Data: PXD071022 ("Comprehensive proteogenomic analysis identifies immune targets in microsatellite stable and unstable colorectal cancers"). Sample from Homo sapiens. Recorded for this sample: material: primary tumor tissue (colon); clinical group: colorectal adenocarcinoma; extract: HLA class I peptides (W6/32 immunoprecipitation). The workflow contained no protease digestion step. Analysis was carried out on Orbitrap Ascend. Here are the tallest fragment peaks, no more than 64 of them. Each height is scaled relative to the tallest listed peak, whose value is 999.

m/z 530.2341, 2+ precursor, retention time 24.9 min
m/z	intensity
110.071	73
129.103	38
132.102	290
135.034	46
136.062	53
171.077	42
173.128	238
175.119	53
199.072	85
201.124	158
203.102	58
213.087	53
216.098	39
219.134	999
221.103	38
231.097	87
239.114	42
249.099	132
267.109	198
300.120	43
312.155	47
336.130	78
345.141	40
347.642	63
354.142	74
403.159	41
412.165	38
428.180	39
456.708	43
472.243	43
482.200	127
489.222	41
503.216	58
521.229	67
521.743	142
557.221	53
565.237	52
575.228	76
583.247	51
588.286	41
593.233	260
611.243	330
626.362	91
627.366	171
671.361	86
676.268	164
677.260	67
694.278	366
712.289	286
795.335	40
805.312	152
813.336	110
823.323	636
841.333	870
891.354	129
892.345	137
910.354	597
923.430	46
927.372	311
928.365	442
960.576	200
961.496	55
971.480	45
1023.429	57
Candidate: EHSQETESL
Estimated confidence: near certain
Alternatives: -
Calculated mass: 1058.4516 Da
Mass error: +1.9 ppm
Share of listed intensity explained: 69%
Backbone bonds with an ion: 7 of 8
Source protein: Myomegalin (PDE4DIP, Q5VU43)
Taxon: Homo sapiens
Precursor neutral mass: 1058.454 Da
Fragment matches:
110.07 immonium H
132.10 y1
201.12 y2-H2O
203.10 internal ET-CO
213.09 internal ET-H2O
216.10 internal SQ
219.13 y2
231.10 internal ET
239.11 a2
249.10 b2-H2O
267.11 b2
336.13 b3-H2O
345.14 internal SQE
347.64 b6-H2O^2
354.14 b3
412.17 b7-H2O^2
456.71 y8-H2O^2
482.20 b4
521.23 precursor-H2O^2
583.25 a5
593.23 b5-H2O
611.24 b5
694.28 b6-H2O
712.29 b6
813.34 a7
823.32 b7-H2O
841.33 b7
910.35 b8-H2O
928.37 b8